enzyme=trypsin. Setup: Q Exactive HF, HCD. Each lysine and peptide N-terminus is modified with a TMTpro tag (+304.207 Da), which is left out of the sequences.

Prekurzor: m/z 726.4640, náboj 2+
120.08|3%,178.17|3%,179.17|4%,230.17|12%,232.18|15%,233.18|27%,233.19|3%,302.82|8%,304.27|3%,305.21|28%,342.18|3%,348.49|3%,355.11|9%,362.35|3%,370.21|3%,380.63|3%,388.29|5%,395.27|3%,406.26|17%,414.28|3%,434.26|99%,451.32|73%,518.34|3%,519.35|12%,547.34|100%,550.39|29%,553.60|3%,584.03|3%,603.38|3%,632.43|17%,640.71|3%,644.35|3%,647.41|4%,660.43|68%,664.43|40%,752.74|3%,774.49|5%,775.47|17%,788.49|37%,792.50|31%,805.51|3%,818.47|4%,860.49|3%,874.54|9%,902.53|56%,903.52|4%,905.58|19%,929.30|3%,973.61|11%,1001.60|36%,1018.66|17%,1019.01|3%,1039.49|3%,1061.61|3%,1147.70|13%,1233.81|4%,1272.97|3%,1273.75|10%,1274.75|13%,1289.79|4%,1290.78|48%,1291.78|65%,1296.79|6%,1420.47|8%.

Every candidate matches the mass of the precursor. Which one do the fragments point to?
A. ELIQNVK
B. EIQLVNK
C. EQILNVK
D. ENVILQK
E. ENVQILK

A, ELIQNVK.

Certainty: almost certain, 99%
Fragment assignments:
451.32	y1 +K
550.39	y2 +V
664.43	y3 +N
792.50	y4 +Q
905.58	y5 +I
1018.66	y6 +L
434.26	b1 +E
547.34	b2 +L
660.43	b3 +I
788.49	b4 +Q
902.53	b5 +N
1001.60	b6 +V
647.41	y3-NH3
774.49	y4-H2O
775.47	y4-NH3
406.26	a1
519.35	a2
632.43	a3
874.54	a5
973.61	a6
342.18	internal-QNV
305.21	whole tag